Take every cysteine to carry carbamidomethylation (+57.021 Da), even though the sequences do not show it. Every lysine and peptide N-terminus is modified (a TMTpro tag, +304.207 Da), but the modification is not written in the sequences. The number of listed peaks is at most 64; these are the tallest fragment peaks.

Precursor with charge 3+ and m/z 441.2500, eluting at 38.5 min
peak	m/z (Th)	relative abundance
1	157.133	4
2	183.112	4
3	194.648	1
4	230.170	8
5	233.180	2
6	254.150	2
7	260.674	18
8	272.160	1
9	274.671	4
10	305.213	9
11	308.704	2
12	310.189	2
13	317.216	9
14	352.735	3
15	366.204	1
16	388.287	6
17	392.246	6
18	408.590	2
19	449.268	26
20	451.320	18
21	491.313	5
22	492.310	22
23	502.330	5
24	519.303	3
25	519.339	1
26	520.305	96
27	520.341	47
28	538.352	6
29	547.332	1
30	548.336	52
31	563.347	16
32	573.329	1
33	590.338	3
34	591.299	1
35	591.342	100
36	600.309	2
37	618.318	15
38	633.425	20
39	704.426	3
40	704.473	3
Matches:
1. SGAALS[+79.9663]K | 99%
Mods: phosphorylation on S6 | Mass error: -1.4 ppm | Intensity explained: 78% | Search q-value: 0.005 | Species: Homo sapiens | Observed mass: 1320.728 Da
What each peak is: y1+ 451.320; y2+ 618.318; y3++ 366.204; b1+ 392.246; b2+ 449.268; b3+ 520.305; b4+ 591.342; b5+ 704.426; y2-H3PO4+ 520.341; y2-H2O+ 600.309; y2-H3PO4++ 260.674; y3-H3PO4+ 633.425; y3-H3PO4++ 317.216; y4-H3PO4++ 352.735; b4-H2O+ 573.329; a3+ 492.310; a4+ 563.347; precursor-H3PO4+++ 408.590; tag ion 305.213

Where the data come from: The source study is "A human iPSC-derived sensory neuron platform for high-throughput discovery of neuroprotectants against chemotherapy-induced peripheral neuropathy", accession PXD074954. Species: Homo sapiens. The sample: run type: fraction series; extract: Fe-NTA phosphopeptide enrichment; fraction: 24. For digestion, trypsin was used. Spectra from Orbitrap Ascend, fragmentation method HCD.